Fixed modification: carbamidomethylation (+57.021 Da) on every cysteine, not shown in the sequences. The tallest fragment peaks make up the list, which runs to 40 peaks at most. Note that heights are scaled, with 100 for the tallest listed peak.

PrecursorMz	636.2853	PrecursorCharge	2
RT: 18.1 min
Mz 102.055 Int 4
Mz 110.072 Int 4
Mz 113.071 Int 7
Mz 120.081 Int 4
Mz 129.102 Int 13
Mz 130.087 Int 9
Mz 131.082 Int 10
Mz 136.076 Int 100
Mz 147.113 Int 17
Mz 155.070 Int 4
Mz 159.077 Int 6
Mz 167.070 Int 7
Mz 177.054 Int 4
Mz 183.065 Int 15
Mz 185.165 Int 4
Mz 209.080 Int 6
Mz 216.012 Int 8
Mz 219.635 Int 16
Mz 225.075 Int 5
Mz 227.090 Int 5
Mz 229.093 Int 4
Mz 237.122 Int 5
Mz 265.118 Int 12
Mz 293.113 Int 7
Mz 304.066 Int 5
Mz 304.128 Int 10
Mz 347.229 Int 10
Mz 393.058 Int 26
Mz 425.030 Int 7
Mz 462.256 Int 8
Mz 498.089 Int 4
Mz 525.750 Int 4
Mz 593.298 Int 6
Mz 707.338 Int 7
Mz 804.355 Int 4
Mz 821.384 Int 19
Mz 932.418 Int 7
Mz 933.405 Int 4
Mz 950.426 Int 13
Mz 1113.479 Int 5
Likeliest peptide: GTYENNMDSIK 0.99
Modifications: none
Elemental formula: C52H82N14O21S
Monoisotopic mass: 1270.5500 Da
Precursor mass error: +4.8 ppm
Explained intensity: 68%
Bonds covered: 8 of 10
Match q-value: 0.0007
Taxon: Plasmodium falciparum
Neutral mass: 1270.556 Da
Residues the ladder does not order: G1-T2, S9-I10
Explained peaks:
147.113 y1
347.229 y3
462.256 y4
593.298 y5
707.338 y6
821.384 y7
950.426 y8
1113.479 y9
159.077 b2
129.102 y1-H2O
130.087 y1-NH3
804.355 y7-NH3
932.418 y8-H2O
933.405 y8-NH3
304.128 b3-H2O
131.082 a2
229.093 int. NN
237.122 int. TY-CO
265.118 int. TY
293.113 int. YE
102.055 imm E
136.076 imm Y

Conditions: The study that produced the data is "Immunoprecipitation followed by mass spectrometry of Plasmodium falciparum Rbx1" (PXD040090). Derived from Plasmodium falciparum 3D7. Recorded for this sample: genotype: episomal PfRbx1-myc expression; treatment: Myc-Trap immunoprecipitation; extract: anti-Myc immunoprecipitate eluate. Digestion: trypsin. The spectra come from Q Exactive HF, and fragmentation was by HCD.